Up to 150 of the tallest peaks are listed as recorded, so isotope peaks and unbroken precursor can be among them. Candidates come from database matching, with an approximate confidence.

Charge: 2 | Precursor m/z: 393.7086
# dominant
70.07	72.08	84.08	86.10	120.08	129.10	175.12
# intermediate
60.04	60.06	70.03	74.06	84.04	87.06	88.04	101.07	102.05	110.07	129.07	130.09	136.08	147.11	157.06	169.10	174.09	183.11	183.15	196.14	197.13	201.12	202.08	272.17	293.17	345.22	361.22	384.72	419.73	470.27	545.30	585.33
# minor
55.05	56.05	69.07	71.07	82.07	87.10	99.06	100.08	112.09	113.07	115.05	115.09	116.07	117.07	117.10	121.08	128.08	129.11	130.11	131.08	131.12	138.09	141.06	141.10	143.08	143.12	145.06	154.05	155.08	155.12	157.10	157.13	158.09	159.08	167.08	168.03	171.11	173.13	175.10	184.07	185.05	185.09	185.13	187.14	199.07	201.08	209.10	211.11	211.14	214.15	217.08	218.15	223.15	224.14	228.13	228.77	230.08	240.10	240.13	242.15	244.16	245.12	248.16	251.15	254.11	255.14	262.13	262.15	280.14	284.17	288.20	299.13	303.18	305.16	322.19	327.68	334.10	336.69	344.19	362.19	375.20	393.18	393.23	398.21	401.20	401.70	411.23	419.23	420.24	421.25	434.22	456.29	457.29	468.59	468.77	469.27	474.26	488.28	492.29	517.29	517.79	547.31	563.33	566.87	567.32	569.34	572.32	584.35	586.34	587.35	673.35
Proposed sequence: NSPEALR 0.65
Precursor neutral mass: 785.403 Da
Annotation: 175.12 = y1, 288.20 = y2, 488.28 = y4, 585.33 = y5, 293.17 = y5++, 336.69 = y6++, 202.08 = b2, 299.13 = b3, 158.09 = y1-NH3, 470.27 = y4-H2O, 567.32 = y5-H2O, 327.68 = y6-H2O++, 184.07 = b2-H2O, 185.05 = b2-NH3, 87.06 = a1, 174.09 = a2, 60.04 = imm. S, 70.07 = imm. P, 84.04 = imm. E-H2O, 86.10 = imm. L/I, 102.05 = imm. E, 112.09 = imm. R-NH3, 71.07 = imm. P iso1, 87.10 = imm. L/I iso1, 586.34 = y5 iso1

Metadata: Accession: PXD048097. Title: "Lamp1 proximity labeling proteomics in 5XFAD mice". Organism of origin: Mus musculus. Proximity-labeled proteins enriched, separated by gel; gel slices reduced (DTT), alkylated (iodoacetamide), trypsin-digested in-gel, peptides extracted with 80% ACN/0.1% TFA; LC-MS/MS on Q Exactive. Conditions of this sample: treatment: proximity labeling with Lamp1 bait. The enzyme used for digestion was trypsin. Note that the data were acquired on Q Exactive with HCD fragmentation.